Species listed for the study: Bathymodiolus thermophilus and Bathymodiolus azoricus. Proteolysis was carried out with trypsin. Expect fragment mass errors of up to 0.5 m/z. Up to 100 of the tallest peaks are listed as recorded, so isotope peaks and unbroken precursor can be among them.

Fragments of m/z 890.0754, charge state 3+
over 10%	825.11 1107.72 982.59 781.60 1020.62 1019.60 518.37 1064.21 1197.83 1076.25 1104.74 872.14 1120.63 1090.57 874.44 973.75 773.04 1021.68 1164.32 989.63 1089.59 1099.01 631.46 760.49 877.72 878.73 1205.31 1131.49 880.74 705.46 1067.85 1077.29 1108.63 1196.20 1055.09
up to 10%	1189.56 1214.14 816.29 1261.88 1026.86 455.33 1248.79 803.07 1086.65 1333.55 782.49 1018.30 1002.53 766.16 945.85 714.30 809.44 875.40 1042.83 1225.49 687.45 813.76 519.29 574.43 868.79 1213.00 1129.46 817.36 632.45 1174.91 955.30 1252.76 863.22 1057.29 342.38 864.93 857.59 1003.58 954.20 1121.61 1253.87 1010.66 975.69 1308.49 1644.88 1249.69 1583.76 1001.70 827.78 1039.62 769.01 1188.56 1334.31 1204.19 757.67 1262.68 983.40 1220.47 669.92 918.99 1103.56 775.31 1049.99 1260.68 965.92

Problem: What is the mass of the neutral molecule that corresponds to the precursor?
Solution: 2667.204 Da, found by subtracting 1.00728 from the m/z and multiplying the difference by 3.

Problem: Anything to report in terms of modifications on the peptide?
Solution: The answer is no.

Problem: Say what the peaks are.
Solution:
mz,ion
825.11,y14^2
1107.72,y19^2
982.59,y17^2
781.60,y13^2
1020.62,b9
1019.60,b18^2
518.37,y4
1064.21,y18^2
1197.83,b21^2
1076.25,b19^2
1104.74,b20^2
1120.63,y9
874.44,y7
973.75,y17-18^2
1021.68,b9 13C
1164.32,y20^2
989.63,y8
1089.59,b10-18
631.46,y5
760.49,y6
705.46,b6
1055.09,y18-18^2
1261.88,b22^2
455.33,b4
1002.53,b9-18
875.40,y7 13C
687.45,b6-18
519.29,y4 13C
632.45,y5 13C
342.38,b3
857.59,y7-17
954.20,y16^2
1121.61,y9 13C
1103.56,y9-17

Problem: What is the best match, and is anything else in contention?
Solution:
1. IEVISYGEESPQSEMDNEIGWQK (prob. 99%)